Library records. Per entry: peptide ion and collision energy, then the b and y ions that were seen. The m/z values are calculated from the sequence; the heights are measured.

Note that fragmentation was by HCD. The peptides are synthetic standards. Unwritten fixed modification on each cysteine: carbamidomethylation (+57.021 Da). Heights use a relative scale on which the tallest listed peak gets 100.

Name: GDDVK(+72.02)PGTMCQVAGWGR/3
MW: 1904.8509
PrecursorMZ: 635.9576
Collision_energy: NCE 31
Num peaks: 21
173.056 15 b2
175.119 28 y1
232.140 8 y2
238.124 5 y4^2
273.643 1 y5^2
288.083 29 b3
387.151 16 b4
387.206 1 y7^2
418.220 5 y3
475.241 62 y4
487.218 2 b9^2
546.278 100 y5
645.347 43 y6
716.316 6 b13^2
773.405 19 y7
809.895 4 y14^2
842.389 12 b8
973.430 11 b9
1165.524 1 y10
1261.519 1 b11
1431.624 1 b13

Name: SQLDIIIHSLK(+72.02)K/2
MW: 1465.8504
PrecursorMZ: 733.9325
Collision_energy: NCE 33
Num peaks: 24
147.113 17 y1
216.098 100 b2
329.182 13 b3
347.229 21 y2
444.209 26 b4
460.313 7 y3
512.332 3 y8^2
547.345 24 y4
557.293 11 b5
569.845 3 y9^2
626.387 8 y10^2
670.377 7 b6
684.404 40 y5
690.417 1 y11^2
783.461 2 b7
797.488 33 y6
910.572 35 y7
920.520 1 b8
1007.552 2 b9
1023.656 18 y8
1120.636 4 b10
1138.683 30 y9
1251.767 30 y10
1320.752 2 b11

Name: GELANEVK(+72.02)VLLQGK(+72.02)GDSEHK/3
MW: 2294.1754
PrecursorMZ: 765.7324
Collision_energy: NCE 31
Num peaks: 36
147.113 7 y1
187.071 89 b2
284.172 21 y2
300.155 100 b3
371.193 10 b4
413.214 2 y3
436.709 1 y7^2
457.235 10 b8^2
465.220 5 y8^2
500.246 17 y4
506.769 2 b9^2
529.249 6 y9^2
585.791 7 y10^2
614.278 3 b6
615.273 11 y5
642.333 13 y11^2
672.295 46 y6
691.867 2 y12^2
791.925 17 y13^2
841.460 10 y14^2
872.411 6 y7
905.981 10 y15^2
913.463 2 b8
929.432 66 y8
963.002 14 y16^2
998.521 6 y17^2
1012.531 4 b9
1055.063 9 y18^2
1057.491 23 y9
1125.615 7 b10
1170.575 45 y10
1238.699 1 b11
1283.659 38 y11
1382.727 15 y12
1582.844 7 y13
1681.912 1 y14

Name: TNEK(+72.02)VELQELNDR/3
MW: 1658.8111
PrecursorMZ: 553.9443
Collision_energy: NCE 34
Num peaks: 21
175.119 44 y1
216.098 14 b2
259.140 2 y4^2
273.132 1 b4^2
290.146 9 y2
322.666 1 b5^2
345.140 18 b3
387.187 2 b6^2
387.691 2 y6^2
404.189 39 y3
443.729 1 b7^2
517.273 68 y4
545.257 51 b4
644.325 26 b5
646.315 100 y5
773.368 27 b6
774.374 64 y6
886.452 4 b7
887.458 19 y7
1016.501 4 y8
1115.569 2 y9

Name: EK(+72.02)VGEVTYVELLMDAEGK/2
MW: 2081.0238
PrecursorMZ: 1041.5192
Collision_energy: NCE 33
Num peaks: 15
147.113 91 y1
204.134 30 y2
330.166 100 b2
404.214 27 y4
486.256 19 b4
650.281 28 y6
763.365 34 y7
876.450 21 y8
978.478 81 b8
1005.492 42 y9
1104.561 28 y10
1267.624 43 y11
1368.672 50 y12
1467.740 21 y13
1653.804 21 y15

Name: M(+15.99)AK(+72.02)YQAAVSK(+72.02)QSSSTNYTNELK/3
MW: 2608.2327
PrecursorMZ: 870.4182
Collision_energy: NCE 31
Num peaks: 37
147.113 42 y1
219.080 11 b2
260.197 26 y2
355.663 13 b5^2
389.239 18 y3
391.181 45 b6^2
419.196 84 b3
426.700 19 b7^2
441.222 1 y7^2
476.234 3 b8^2
503.282 31 y4
519.750 4 b9^2
582.259 23 b4
604.330 41 y5
619.808 1 b10^2
622.294 2 y11^2
683.837 3 b11^2
710.318 31 b5
767.393 24 y6
770.869 4 b13^2
781.355 65 b6
786.381 8 y13^2
852.392 100 b7
879.431 3 y15^2
881.436 23 y7
951.460 50 b8
982.484 44 y8
1003.462 4 b17^2
1038.492 17 b9
1069.516 61 y9
1156.548 50 y10
1238.609 3 b10
1243.580 78 y11
1371.639 28 y12
1571.755 1 y13
1658.787 10 y14
1828.892 1 y16

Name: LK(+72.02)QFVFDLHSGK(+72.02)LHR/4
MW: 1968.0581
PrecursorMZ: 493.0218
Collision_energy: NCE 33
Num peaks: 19
175.119 40 y1
302.835 12 y7^3
312.178 21 y2
314.207 72 b2
385.219 19 y6^2
425.262 15 y3
427.895 9 y10^3
442.266 55 b3
453.749 60 y7^2
510.291 34 y8^2
567.804 33 y9^2
589.334 31 b4
641.339 94 y10^2
682.399 45 y5
688.403 7 b5
690.873 18 y11^2
764.407 13 y12^2
769.432 100 y6
906.490 29 y7

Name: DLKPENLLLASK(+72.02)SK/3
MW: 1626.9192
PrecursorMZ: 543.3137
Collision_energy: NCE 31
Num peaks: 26
147.113 10 y1
229.118 10 b2
234.145 15 y2
261.150 3 y4^2
292.158 1 b5^2
296.669 1 y5^2
349.179 6 b6^2
405.721 6 b7^2
409.753 1 y7^2
434.261 12 y3
462.263 3 b8^2
518.805 1 b9^2
521.293 44 y4
554.324 2 b10^2
592.330 100 y5
697.352 53 b6
700.411 3 y12^2
705.414 91 y6
810.436 52 b7
818.498 15 y7
923.520 14 b8
931.582 1 y8
1036.604 1 b9
1107.641 1 b10
1174.668 1 y10
1271.721 1 y11

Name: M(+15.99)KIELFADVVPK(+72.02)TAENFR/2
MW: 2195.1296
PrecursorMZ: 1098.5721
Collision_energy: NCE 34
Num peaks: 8
175.119 27 y1
436.230 14 y3
565.273 7 y4
636.310 12 y5
737.358 11 y6
937.474 4 y7
1034.526 100 y8
1133.595 22 y9

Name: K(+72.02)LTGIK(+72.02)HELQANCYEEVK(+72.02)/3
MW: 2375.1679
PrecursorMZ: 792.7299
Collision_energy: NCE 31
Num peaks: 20
110.071 44 y1^2
314.207 100 b2
318.202 1 y2
415.255 60 b3
461.771 5 b7^2
472.277 48 b4
526.293 21 b8^2
576.288 29 y4
582.835 8 b9^2
585.361 17 b5
682.383 19 b11^2
739.351 46 y5
785.477 9 b6
899.382 4 y6
922.536 5 b7
1029.994 1 b16^2
1051.578 15 b8
1164.662 11 b9
1292.721 15 b10
1363.758 1 b11